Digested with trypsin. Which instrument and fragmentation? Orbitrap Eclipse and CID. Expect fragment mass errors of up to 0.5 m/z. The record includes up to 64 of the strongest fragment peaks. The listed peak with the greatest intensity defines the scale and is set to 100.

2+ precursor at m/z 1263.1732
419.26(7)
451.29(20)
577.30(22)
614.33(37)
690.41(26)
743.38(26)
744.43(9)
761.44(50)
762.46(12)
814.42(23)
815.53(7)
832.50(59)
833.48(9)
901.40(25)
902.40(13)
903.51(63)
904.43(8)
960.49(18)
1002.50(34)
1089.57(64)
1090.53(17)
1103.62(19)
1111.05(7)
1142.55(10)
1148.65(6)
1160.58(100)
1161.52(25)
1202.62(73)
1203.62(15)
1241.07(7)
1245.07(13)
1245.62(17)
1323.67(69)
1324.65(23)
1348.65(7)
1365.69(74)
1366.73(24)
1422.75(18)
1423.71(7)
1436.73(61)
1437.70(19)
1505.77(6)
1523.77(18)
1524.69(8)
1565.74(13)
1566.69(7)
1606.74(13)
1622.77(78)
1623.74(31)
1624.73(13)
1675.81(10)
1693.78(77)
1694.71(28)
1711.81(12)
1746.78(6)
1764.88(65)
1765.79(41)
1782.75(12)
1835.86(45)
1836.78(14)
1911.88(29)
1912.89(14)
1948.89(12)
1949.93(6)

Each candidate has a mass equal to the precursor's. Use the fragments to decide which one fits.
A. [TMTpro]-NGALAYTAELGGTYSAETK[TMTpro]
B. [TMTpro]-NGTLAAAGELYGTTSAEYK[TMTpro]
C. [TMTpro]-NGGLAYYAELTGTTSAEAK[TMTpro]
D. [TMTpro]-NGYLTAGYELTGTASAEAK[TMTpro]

Option B.

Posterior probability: 0.99
What each peak is: b1 = 419.26, y1 = 451.29, b3 = 577.30, y2 = 614.33, b4 = 690.41, y3 or b5-H2O = 743.38, b5 = 761.44, b5 13C = 762.46, y4 or b6-H2O = 814.42, b6 = 832.50, b6 13C = 833.48, y5 = 901.40, y5 13C = 902.40, b7 = 903.51, b7 13C = 904.43, b8 = 960.49, y6 = 1002.50, b9 = 1089.57, b9 13C = 1090.53, y7 = 1103.62, y8-H2O = 1142.55, y8 = 1160.58, y8 13C = 1161.52, b10 = 1202.62, b10 13C = 1203.62, y9 = 1323.67, y9 13C = 1324.65, b11-NH3 = 1348.65, b11 = 1365.69, b11 13C = 1366.73, b12 = 1422.75, b12 13C = 1423.71, y10 = 1436.73, y10 13C = 1437.70, b13-H2O = 1505.77, b13 = 1523.77, b13 13C = 1524.69, y11 = 1565.74, y11 13C = 1566.69, b14-H2O = 1606.74, y12 = 1622.77, y12 13C = 1623.74, y13-H2O = 1675.81, y13 = 1693.78, y13 13C = 1694.71, b15 = 1711.81, y14-H2O = 1746.78, y14 = 1764.88, y14 13C = 1765.79, b16 = 1782.75, y15 = 1835.86, y15 13C = 1836.78, b17 = 1911.88, b17 13C = 1912.89, y16 = 1948.89, y16 13C = 1949.93